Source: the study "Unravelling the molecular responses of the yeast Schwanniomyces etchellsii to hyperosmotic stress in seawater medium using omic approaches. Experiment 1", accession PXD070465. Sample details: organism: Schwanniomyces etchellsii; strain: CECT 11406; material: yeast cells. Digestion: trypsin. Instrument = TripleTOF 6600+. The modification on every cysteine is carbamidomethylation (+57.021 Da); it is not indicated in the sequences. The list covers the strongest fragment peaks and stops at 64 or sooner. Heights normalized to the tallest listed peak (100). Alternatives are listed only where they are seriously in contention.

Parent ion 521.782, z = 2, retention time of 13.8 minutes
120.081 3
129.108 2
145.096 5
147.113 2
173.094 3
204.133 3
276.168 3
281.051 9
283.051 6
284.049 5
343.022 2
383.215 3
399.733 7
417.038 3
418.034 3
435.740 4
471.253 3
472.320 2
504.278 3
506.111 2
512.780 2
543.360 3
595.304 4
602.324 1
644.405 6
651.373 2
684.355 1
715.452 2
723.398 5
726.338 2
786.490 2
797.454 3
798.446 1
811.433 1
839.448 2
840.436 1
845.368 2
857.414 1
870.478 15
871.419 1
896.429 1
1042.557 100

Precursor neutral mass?
The expression (m/z − 1.00728) × 2 evaluates to 1041.549 Da.

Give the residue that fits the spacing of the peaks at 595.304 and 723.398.
Gap 128.094: lysine (K), residue mass 128.095.

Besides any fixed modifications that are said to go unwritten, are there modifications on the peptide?
No, none to report.

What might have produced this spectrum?
TAFKDYLGK [confident, 99%]

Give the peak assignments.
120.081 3 imm. F
129.108 2 unknown
145.096 5 a2
147.113 2 y1
173.094 3 b2
204.133 3 y2
276.168 3 unknown
281.051 9 unknown
283.051 6 unknown
284.049 5 unknown
343.022 2 unknown
383.215 3 unknown
399.733 7 unknown
417.038 3 unknown
418.034 3 unknown
435.740 4 y7^2
471.253 3 y8^2
472.320 2 unknown
504.278 3 unknown
506.111 2 unknown
512.780 2 parent-H2O^2
543.360 3 unknown
595.304 4 y5
602.324 1 unknown
644.405 6 unknown
651.373 2 unknown
684.355 1 unknown
715.452 2 unknown
723.398 5 y6
726.338 2 b6
786.490 2 unknown
797.454 3 unknown
798.446 1 unknown
811.433 1 unknown
839.448 2 unknown
840.436 1 unknown
845.368 2 unknown
857.414 1 unknown
870.478 15 y7
871.419 1 unknown
896.429 1 b8
1042.557 100 parent

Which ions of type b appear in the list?
b2, b6 and b8.

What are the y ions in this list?
y1, y2, y5, y6, y7 and y8.

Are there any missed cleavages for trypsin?
The sequence shows 1: after K4.

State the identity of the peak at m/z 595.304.
It is y5 at m/z 595.304: the last 5 residues (DYLGK), charge 1+.